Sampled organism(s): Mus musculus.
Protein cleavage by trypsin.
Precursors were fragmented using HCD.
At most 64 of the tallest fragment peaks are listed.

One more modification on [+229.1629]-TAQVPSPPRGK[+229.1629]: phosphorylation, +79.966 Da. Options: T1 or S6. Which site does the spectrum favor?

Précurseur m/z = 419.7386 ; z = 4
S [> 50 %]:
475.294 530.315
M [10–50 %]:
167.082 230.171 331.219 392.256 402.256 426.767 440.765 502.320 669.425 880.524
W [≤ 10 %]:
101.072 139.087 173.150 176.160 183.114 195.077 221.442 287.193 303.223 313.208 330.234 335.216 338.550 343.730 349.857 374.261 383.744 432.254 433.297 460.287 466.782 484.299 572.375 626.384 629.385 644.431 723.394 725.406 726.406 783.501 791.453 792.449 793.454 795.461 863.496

A fit to b(1) at 331.219, b(2) at 402.256 and b(3) at 530.315 is obtained with S6 and not with T1. The modified site is S6, giving [+229.1629]-TAQVPS[+79.9663]PPRGK[+229.1629].

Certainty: 0.99
Fragment matches:
* 101.07 = imm Q
* 230.17 = whole tag
* 303.22 = a(1)
* 331.22 = b(1)
* 335.22 = y(4)-NH3(2+)
* 343.73 = y(4)(2+)
* 349.86 = y(7)(3+)
* 374.26 = a(2)
* 383.74 = y(5)-NH3(2+)
* 392.26 = y(5)(2+)
* 402.26 = b(2)
* 426.77 = y(6)-H3PO4(2+)
* 433.30 = y(2)
* 475.29 = y(7)-H3PO4(2+)
* 502.32 = a(3)
* 530.32 = b(3)
* 572.38 = y(3)-NH3
* 629.39 = b(4)
* 669.43 = y(4)-NH3
* 783.50 = y(5)
* 795.46 = b(6)-H3PO4